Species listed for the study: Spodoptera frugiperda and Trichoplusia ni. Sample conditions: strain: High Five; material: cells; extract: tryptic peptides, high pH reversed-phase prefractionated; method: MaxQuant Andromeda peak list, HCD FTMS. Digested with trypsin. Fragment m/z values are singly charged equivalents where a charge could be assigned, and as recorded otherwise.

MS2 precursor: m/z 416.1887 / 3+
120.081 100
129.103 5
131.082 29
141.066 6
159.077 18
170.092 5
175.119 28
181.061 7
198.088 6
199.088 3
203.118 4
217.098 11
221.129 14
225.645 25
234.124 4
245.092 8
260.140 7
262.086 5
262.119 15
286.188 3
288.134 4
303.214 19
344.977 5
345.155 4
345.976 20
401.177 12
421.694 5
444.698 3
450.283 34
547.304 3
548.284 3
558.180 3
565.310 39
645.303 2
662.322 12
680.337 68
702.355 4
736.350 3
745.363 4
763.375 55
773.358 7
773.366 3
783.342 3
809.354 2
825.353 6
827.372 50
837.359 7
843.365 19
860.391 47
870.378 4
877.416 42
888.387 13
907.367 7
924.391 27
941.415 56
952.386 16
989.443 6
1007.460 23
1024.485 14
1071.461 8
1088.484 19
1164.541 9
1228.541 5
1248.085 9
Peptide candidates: {"GTFNM(ox)DDFKR": "99%"}
Mods: oxidation on M5
Monoisotopic mass: 1245.5448 Da
Bond coverage: 8 of 9
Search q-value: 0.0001
Order taken from the database: G1-T2
Ions assigned:
m/z 120.08: F immonium
m/z 131.08: a2
m/z 141.07: b2-H2O
m/z 159.08: b2
m/z 175.12: y1
m/z 225.65: y3++
m/z 234.12: FN-CO internal
m/z 262.09: NM(ox) internal
m/z 262.12: FN internal
m/z 286.19: y2-NH3
m/z 288.13: b3-H2O
m/z 303.21: y2
m/z 450.28: y3
m/z 547.30: y4-H2O
m/z 548.28: y4-NH3
m/z 565.31: y4
m/z 662.32: y5-H2O
m/z 680.34: y5
m/z 763.38: y6-CH4SO
m/z 827.37: y6
m/z 877.42: y7-CH4SO
m/z 924.39: y7-NH3
m/z 941.42: y7
m/z 1024.49: y8-CH4SO
m/z 1071.46: y8-NH3
m/z 1088.48: y8